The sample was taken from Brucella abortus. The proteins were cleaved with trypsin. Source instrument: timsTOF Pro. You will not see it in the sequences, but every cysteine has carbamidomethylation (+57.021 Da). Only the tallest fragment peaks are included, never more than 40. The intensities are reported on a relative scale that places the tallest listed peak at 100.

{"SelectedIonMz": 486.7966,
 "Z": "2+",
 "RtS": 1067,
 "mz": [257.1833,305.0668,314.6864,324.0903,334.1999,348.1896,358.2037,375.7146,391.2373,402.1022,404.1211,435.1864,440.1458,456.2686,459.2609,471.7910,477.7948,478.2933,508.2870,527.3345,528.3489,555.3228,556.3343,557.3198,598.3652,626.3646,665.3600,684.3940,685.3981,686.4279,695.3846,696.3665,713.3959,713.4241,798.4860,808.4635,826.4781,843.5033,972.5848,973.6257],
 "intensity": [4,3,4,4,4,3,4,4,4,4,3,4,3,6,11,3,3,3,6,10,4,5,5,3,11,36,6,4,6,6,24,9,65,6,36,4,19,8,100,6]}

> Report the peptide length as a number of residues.
9 residues long.

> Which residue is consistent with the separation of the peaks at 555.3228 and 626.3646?
Observed difference: 71.0418. Matching residue: alanine (A). Residue mass: 71.0371.

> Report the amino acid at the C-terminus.
Lysine [K].

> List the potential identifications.
1. VRDALASIK (probable, 95%)

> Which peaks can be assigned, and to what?
972.5848 precursor; 713.3959 b7; 798.4860 a8; 626.3646 b6; 695.3846 b7-H2O; 826.4781 b8; 598.3652 a6; 696.3665 b7-NH3; 685.3981 a7; 555.3228 b5; 808.4635 b8-H2O; 478.2933 precursor-H2O^2 M+1; 348.1896 b7-H2O^2; 477.7948 precursor-H2O^2

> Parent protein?
Leu/Ile/Val-binding protein homolog 5 (BruAb2_1129, Q576D4), residues 345 to 353.

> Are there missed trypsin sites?
1, namely after R2.

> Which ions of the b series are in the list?
b5, b6, b7 and b8.

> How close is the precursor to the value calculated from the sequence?
The calculated m/z comes out at 486.7955, for an error of +2.3 ppm.